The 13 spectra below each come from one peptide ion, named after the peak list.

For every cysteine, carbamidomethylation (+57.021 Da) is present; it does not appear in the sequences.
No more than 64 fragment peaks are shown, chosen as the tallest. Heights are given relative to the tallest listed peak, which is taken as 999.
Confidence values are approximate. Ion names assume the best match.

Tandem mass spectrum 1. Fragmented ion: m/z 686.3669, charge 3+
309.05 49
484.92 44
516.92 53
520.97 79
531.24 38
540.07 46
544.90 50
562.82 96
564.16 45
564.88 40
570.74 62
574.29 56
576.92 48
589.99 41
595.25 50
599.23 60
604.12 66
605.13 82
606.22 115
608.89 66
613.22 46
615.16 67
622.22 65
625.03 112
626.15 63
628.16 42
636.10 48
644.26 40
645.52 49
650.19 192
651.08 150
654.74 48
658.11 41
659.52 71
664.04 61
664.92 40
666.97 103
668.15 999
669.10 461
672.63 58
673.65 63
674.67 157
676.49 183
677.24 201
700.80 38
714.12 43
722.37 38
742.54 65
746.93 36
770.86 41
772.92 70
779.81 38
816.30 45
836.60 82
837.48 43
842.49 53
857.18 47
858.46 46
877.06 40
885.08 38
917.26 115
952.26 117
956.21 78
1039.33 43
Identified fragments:
y6+	574.29
y8+ +EI	816.30
y9+ +T	917.26
y12++ +EAV	608.89
b12-H2O++ or b12-NH3++	677.24
Potential peptides:
  QRLEISNEAVTEIGVEAAK, very likely, 90%
Share of listed intensity explained: 9%
Order not fixed by the main ion series: Q1-N7, E8-V10, E12-I13, G14-K19

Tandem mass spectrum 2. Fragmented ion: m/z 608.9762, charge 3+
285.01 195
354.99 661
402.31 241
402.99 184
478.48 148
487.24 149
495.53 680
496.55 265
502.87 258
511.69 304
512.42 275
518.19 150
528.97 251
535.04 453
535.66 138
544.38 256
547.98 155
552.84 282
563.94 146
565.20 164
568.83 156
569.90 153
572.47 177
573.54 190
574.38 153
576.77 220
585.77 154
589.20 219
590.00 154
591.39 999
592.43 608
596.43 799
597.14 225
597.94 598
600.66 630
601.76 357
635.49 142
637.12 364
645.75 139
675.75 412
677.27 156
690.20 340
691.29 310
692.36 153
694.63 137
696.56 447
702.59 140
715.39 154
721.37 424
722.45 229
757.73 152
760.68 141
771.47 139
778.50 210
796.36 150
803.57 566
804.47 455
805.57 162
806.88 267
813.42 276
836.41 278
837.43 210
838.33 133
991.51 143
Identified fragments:
y5+	535.04
y7+ +SV	721.37
y8+ +D	836.41
y9++ +W	511.69
b2+ +RQ	285.01
b5+ +ELY	690.20
b6+ +L	803.57
b6++	402.31
b7++ +W	495.53
b8++ +D	552.84
b9++ +S	596.43
b10++ +V	645.75
b11++ +T	696.56
y7+ M+1	722.45
Potential peptides:
  RQELYLWDSVTESAK, near certain, 99%
Share of listed intensity explained: 30%
Order not fixed by the main ion series: R1-Q2, E3-Y5, E12-K15

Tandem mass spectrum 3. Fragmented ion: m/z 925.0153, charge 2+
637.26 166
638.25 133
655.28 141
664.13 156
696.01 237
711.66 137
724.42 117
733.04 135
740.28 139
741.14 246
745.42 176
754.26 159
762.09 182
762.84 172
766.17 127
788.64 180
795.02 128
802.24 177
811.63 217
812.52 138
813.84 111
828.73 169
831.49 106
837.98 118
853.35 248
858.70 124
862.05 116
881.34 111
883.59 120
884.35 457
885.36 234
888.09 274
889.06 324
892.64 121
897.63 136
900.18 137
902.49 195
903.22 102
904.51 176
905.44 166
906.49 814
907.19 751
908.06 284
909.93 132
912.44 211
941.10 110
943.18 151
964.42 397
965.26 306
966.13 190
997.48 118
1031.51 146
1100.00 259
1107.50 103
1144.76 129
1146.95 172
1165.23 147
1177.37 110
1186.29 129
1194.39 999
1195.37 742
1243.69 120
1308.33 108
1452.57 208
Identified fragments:
y6+	664.13
y8+ +GY	884.35
y11+ +PNV	1194.39
y12+ +N	1308.33
y14+ +GS	1452.57
b7+	655.28
b7-H2O+	637.26
y8+ M+1	885.36
y11+ M+1	1195.37
Potential peptides:
  ILVAGSNPNVGYTFIGVK, very likely, 90%
Share of listed intensity explained: 24%
Order not fixed by the main ion series: I1-A4, G5-S6, P8-V10, G11-Y12, T13-K18

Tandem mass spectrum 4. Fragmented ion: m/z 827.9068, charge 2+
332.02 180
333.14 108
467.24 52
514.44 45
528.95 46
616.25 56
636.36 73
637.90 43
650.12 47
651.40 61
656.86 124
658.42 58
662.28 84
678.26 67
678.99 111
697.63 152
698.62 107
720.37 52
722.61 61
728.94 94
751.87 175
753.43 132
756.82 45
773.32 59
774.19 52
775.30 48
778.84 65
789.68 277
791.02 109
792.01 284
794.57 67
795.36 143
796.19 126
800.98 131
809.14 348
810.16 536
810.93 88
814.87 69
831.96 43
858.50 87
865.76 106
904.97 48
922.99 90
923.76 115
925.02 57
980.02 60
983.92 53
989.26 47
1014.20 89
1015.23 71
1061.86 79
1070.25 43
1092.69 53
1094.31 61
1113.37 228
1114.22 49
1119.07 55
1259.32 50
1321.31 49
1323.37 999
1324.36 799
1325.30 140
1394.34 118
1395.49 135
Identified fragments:
y5+	656.86
y8+ +DEI	1014.20
y9+ +V	1113.37
y11+ +PI	1323.37
y11++	662.28
y12+ +A	1394.34
y12++	697.63
b3+ +M[Oxidation]IA	332.02
y8+ M+1	1015.23
y9+ M+1	1114.22
y11+ M+1	1324.36
Potential peptides:
  M[Oxidation]IAPIVDEIAEM[Oxidation]YK, very likely, 90%
Share of listed intensity explained: 36%
Order not fixed by the main ion series: M1-I2, P4-I5, D7-I9, A10-K14

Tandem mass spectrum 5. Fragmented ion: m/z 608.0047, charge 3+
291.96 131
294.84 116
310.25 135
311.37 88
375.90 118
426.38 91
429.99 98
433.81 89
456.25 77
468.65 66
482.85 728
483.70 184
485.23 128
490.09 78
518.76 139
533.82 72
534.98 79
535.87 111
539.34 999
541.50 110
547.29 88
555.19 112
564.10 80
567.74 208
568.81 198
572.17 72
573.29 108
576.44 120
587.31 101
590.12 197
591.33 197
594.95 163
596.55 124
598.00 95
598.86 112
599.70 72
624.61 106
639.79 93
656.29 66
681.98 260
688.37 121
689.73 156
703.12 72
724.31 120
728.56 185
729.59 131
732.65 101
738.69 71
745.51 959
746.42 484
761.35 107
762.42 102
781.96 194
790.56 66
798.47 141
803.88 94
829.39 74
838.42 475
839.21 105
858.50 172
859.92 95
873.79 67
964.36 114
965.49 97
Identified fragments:
y6+	688.37
y7+ +G	745.51
y8+ +L	858.50
y8++	429.99
b8++	426.38
b9+ +L	964.36
b9++	482.85
b10++ +L	539.34
b11++ +G	567.74
b12++ +L	624.61
b13++ +D	681.98
b14++ +T	732.65
b15++ +V	781.96
b16++ +I	838.42
y10-H2O++	533.82
b16-H2O++	829.39
y7+ M+1	746.42
Potential peptides:
  VHDADAEILLGLDTVIK, near certain, 99%
Share of listed intensity explained: 50%
Order not fixed by the main ion series: V1-I8

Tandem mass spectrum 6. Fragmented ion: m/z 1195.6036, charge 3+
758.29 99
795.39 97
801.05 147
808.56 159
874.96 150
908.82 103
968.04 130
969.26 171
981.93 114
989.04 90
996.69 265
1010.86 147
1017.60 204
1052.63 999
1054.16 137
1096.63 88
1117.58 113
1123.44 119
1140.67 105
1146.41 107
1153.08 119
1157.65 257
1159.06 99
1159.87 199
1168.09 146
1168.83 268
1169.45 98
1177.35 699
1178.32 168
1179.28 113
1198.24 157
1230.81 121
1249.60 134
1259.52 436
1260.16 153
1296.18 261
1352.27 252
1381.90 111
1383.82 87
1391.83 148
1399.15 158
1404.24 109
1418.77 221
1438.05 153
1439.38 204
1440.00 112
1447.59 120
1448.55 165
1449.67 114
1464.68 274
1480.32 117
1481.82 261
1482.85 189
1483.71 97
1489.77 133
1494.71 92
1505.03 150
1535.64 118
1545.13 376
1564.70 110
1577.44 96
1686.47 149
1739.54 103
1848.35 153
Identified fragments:
y15++	801.05
y19++	1052.63
y22++ +EQV	1230.81
y23++ +G	1259.52
y24++ +W	1352.27
y27++ +LDG	1494.71
b14+	1481.82
b23++	1260.16
b14-NH3+	1464.68
y26++ or b27++	1438.05
b14+ M+1	1482.85
Potential peptides:
  TLAVIVLDGWGEQVPDQYNAIHVASTPTM[Oxidation]DSLK, very likely, 90%
Share of listed intensity explained: 27%
Order not fixed by the main ion series: T1-V6, L7-G9, E12-V14, P15-Y18, N19-V23, A24-K33

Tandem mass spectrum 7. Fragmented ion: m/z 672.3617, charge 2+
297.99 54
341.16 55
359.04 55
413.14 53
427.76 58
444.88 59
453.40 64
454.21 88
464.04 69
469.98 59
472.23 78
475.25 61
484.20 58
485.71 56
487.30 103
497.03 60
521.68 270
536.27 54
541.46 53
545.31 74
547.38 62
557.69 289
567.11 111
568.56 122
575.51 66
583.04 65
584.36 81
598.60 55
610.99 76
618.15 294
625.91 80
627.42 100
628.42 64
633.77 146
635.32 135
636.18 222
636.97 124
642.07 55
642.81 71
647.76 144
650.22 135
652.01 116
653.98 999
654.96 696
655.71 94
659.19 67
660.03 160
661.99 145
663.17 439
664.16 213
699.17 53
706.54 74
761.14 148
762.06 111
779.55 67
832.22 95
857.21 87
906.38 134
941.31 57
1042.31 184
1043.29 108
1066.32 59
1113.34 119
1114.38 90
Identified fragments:
y7+	660.03
y8+ +T	761.14
y11+ +PAI	1042.31
y11++	521.68
y12+ +A	1113.34
b5+	469.98
b6+ +I	583.04
y7-H2O+	642.07
y9-NH3+	857.21
p-H2O++	663.17
y11+ M+1	1043.29
y12+ M+1	1114.38
Potential peptides:
  TEAPAITLSANAGK, very likely, 90%
Share of listed intensity explained: 22%
Order not fixed by the main ion series: T1-E2, P4-A5, L8-K14

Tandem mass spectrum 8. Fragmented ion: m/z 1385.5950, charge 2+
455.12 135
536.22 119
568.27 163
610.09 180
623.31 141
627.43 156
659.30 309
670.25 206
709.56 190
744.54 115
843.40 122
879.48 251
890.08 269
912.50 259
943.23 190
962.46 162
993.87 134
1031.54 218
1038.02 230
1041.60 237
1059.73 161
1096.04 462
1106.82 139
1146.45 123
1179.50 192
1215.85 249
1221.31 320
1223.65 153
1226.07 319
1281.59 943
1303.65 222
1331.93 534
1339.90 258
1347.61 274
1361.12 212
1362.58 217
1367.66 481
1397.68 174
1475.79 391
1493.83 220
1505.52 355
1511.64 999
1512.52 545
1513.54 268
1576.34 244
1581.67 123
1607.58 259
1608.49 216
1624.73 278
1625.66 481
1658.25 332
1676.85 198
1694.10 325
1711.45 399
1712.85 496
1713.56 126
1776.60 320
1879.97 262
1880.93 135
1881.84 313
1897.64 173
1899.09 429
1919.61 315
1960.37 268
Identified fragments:
y9+	879.48
y13+	1281.59
y15+ +DD	1511.64
y16+ +I	1624.73
y24++	1221.31
b11+	1146.45
b17+	1776.60
b6-NH3+	670.25
a6+	659.30
a10+	1031.54
y15+ M+1	1512.52
Potential peptides:
  DVDEVESVDASIDDGETDNGAAQSGFK, very likely, 90%
Share of listed intensity explained: 26%
Order not fixed by the main ion series: D1-D3, E4-S11, G15-T17, N19-K27

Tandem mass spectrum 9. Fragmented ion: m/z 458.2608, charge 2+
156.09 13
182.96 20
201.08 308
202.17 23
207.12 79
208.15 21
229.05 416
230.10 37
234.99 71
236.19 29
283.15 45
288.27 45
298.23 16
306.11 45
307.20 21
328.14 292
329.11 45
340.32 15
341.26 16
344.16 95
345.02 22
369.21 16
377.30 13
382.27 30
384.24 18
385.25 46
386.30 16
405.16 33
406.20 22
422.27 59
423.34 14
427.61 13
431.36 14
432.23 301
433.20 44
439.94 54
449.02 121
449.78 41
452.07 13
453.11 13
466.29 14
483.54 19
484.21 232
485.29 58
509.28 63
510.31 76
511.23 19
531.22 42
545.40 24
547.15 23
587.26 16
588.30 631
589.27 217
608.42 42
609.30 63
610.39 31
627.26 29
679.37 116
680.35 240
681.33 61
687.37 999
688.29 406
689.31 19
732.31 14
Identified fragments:
y4+	432.23
y5+ +V	531.22
y6+ +G	588.30
y7+ +V	687.37
y7++	344.16
b2+ +DI	229.05
b3+ +V	328.14
b4+ +G	385.25
b5+ +V	484.21
a2+	201.08
p-H2O++	449.02
b4+ M+1	386.30
y4+ M+1	433.20
b5+ M+1	485.29
y6+ M+1	589.27
y7+ M+1	688.29
Potential peptides:
  DIVGVPTSK, very likely, 95%
Share of listed intensity explained: 70%
Order not fixed by the main ion series: D1-I2, P6-K9

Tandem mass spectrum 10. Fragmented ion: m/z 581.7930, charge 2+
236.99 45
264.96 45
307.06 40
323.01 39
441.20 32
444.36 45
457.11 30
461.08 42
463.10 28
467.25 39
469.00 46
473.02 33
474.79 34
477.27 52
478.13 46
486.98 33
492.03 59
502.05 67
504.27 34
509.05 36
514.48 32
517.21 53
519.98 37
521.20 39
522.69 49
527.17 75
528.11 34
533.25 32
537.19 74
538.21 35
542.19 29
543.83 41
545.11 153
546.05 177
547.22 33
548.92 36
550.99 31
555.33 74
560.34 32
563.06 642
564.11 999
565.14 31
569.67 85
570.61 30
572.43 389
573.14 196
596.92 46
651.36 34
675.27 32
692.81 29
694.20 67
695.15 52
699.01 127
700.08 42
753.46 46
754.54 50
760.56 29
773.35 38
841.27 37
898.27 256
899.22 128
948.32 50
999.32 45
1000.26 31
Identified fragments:
y8+	898.27
p-H2O++	572.43
y8+ M+1	899.22
Potential peptides:
  YTGFSFAELK, very likely, 90%
Share of listed intensity explained: 14%
Order not fixed by the main ion series: Y1-T2, G3-K10

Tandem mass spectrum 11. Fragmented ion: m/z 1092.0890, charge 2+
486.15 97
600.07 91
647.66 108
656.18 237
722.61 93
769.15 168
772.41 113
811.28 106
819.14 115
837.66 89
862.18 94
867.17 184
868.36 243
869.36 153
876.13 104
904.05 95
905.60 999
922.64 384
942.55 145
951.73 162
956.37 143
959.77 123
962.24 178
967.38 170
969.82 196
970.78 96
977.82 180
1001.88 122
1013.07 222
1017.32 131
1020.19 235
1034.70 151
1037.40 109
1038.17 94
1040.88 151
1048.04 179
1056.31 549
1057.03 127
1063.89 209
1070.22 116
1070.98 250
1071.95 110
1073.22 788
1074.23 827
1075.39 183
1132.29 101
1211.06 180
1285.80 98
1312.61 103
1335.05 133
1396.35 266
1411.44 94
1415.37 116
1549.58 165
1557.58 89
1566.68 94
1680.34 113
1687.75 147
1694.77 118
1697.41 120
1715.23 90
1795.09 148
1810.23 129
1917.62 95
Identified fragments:
y4+	486.15
y6+ +GL	656.18
y7+ +L	769.15
y8+ +V	868.36
y9+ +V	967.38
y14+	1411.44
y18++	905.60
b7+	772.41
y17-H2O+	1694.77
b8-H2O+	811.28
b14-H2O+	1396.35
b16-H2O+	1566.68
y8+ M+1	869.36
Potential peptides:
  LFLPDADGNSADVVLGLPTLR, very likely, 90%
Share of listed intensity explained: 24%
Order not fixed by the main ion series: L1-L3, P4-D7, G8-D12, G16-L17, P18-R21

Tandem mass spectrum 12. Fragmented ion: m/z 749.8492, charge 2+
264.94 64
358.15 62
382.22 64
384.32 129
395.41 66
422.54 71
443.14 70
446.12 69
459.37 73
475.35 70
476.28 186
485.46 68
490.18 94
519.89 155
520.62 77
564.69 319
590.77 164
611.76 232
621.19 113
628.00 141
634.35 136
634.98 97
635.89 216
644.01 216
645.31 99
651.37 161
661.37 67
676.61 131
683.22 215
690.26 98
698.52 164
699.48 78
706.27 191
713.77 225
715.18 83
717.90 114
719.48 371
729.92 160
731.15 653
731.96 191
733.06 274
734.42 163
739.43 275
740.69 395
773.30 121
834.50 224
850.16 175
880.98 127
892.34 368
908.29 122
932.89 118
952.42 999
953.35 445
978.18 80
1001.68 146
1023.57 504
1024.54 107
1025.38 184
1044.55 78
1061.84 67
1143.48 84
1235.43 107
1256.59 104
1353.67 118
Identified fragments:
y8+	952.42
y9+ +A	1023.57
y12++ +SSA	634.98
y4-NH3+	459.37
b5+ or y4+	476.28
y8+ M+1	953.35
y9+ M+1	1024.54
Potential peptides:
  ETSSAAPDYTITDK, very likely, 90%
Share of listed intensity explained: 21%
Order not fixed by the main ion series: E1-T2, S3-A5, P7-K14

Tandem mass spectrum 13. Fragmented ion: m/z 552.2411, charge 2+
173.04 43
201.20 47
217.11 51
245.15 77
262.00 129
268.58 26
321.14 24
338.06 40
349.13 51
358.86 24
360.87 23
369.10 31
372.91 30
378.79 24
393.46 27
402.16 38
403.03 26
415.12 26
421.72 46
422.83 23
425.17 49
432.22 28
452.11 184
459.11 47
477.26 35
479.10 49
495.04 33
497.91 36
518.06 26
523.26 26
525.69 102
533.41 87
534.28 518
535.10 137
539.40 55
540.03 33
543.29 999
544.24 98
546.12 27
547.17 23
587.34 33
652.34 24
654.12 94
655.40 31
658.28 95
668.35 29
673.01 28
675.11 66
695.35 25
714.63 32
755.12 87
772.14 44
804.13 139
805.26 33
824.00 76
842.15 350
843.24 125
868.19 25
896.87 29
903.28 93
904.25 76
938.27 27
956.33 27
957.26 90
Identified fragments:
y2+ +YR	338.06
y3+ +S	425.17
y5+ +DN	654.12
y6+ +T	755.12
y7+ +S	842.15
y8+ +N	956.33
b2+ +FN	262.00
b3+ +S	349.13
y8-H2O+	938.27
b4-H2O+	432.22
p-H2O++	543.29
y7+ M+1	843.24
Potential peptides:
  FNSTDNSYR, near certain, 99%
Share of listed intensity explained: 40%
Order not fixed by the main ion series: D5-N6, Y8-R9

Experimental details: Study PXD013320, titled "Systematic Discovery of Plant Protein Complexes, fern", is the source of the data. Organism(s): Ceratopteris richardii. Digest: trypsin. Mass spectrometer used: Orbitrap Fusion. The fragment scans are low resolution (about ±0.5 m/z).